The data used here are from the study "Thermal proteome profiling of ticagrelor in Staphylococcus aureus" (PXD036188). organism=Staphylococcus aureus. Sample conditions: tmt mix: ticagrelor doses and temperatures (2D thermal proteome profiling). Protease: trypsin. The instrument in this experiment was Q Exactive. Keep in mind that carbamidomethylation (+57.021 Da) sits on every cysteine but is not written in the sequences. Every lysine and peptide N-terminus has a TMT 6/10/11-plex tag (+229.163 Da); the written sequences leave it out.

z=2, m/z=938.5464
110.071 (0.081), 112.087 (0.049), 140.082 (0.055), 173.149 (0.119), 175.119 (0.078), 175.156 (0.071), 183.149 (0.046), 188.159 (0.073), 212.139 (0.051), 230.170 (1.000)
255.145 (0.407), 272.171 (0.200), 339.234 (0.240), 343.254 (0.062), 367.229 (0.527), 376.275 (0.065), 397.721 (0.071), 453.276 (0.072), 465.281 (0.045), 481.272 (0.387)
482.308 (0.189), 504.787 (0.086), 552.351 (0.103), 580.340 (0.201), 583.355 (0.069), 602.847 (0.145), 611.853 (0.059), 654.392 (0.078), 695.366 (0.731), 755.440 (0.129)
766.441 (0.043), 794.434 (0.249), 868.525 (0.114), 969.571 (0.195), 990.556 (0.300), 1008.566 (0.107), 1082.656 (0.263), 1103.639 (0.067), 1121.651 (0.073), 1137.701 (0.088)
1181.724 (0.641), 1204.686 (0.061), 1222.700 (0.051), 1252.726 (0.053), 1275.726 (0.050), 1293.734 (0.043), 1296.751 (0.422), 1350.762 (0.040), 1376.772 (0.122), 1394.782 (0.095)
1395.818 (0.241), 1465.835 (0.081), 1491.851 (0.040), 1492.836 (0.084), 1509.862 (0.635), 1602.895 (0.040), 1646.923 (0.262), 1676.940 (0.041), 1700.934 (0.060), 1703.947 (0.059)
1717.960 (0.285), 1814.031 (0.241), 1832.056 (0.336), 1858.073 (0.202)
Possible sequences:
1) HNVDVLTLTATPIPR (very strong, 99%)
Modified residues: only the fixed ones; Mass error: +0.1 ppm; Matched intensity: 78%; Backbone bonds with an ion: 13 of 14; Protein match: Transcription-repair-coupling factor (mfd, Q99WA0); Taxon: Staphylococcus aureus; Observed mass: 1875.078 Da; Residues the ladder does not order: P12-I13
Annotation: y1 175.12 | y2 272.17 | y4 482.31 | y5 583.36 | y6 654.39 | y7 755.44 | y8 868.53 | y9 969.57 | y10 1082.66 | y11 1181.72 | y12 1296.75 | y13 1395.82 | y14 1509.86 | b1 367.23 | b2 481.27 | b3 580.34 | b4 695.37 | b5 794.43 | b7 1008.57 | b7++ 504.79 | b8 1121.65 | b9 1222.70 | b9++ 611.85 | b10 1293.73 | b11 1394.78 | y2-NH3 255.15 | y4-NH3 465.28 | y14-NH3 1492.84 | b7-H2O 990.56 | b8-H2O 1103.64 | b9-H2O 1204.69 | b9-H2O++ 602.85 | b10-H2O 1275.73 | b11-H2O 1376.77 | a1 339.23 | a2 453.28 | a3 552.35 | a5 766.44 | H immonium 110.07 | R-NH3 immonium 112.09 | whole tag 230.17